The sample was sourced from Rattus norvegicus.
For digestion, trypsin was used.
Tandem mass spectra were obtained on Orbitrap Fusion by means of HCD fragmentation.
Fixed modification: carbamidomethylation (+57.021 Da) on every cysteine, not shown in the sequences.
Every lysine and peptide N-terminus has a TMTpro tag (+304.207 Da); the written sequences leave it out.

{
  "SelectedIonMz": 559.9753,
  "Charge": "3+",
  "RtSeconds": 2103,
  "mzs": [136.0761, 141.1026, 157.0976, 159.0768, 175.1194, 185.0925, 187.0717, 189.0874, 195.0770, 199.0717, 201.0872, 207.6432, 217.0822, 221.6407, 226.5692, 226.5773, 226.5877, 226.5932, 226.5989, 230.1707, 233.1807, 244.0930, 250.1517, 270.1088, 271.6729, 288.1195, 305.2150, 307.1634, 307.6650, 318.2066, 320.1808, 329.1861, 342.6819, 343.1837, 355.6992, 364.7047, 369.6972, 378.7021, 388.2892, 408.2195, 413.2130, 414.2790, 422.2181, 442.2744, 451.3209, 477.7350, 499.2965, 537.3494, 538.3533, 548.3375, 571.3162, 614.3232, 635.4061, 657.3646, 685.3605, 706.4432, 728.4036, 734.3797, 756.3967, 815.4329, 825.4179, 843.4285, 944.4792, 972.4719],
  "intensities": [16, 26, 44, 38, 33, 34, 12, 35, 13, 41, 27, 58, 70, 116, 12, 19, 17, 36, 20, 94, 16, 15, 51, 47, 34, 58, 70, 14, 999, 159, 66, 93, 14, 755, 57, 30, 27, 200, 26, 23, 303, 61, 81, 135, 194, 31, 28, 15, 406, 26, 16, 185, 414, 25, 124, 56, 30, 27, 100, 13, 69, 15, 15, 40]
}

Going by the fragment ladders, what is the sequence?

Precursor at m/z 559.9753 and 3+, hence neutral mass 1676.904 Da.

y ions: C-terminus first, starting mass water plus a proton (19.018):
y1 451.3209: +432.3031 = K(+304.21)
y2 538.3533: +87.0324 = S
y3 635.4061: +97.0528 = P
y4 706.4432: +71.0371 = A
Mass difference, last y ion to MH+: 971.47 = a stretch that the mass alone does not identify

In the b series, reading runs from the N-terminus and begins at a proton (1.007):
b1 442.2744: +441.2671 = H with the terminal +304.21
b2 499.2965: +57.0221 = G
b3 614.3232: +115.0267 = D
b4 685.3605: +71.0373 = A
b5 756.3967: +71.0362 = A
b6 843.4285: +87.0318 = S
b7 972.4719: +129.0434 = E

Sequence matched: HGDAASEAPSK (theoretical mass 1676.898 Da).

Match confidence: very high, 99%
Fragment annotation: 307.67 (b_3^2+); 343.18 (b_4^2+); 635.41 (y_3); 538.35 (y_2); 413.21 (b_6-H2O^2+); 378.70 (b_5^2+); 451.32 (y_1); 614.32 (b_3); 318.21 (y_3^2+); 442.27 (b_1); 685.36 (b_4); 221.64 (b_1^2+); 756.40 (b_5); 422.22 (b_6^2+); 305.22 (cleaved tag); 217.08 (internal SE); 825.42 (b_6-H2O); 414.28 (a_1); 288.12 (internal ASE); 706.44 (y_4); 250.15 (b_2^2+); 270.11 (internal ASE-H2O); 157.10 (internal PS-CO); 199.07 (internal SE-H2O); 972.47 (b_7); 159.08 (internal AS); 189.09 (internal SE-CO); 185.09 (internal PS); 477.74 (b_7-H2O^2+); 728.40 (a_5); 499.30 (b_2); 201.09 (internal EA); 369.70 (b_5-H2O^2+); 657.36 (a_4); 944.48 (a_7); 843.43 (b_6); 244.09 (internal GDA); 815.43 (a_6); 187.07 (internal DA)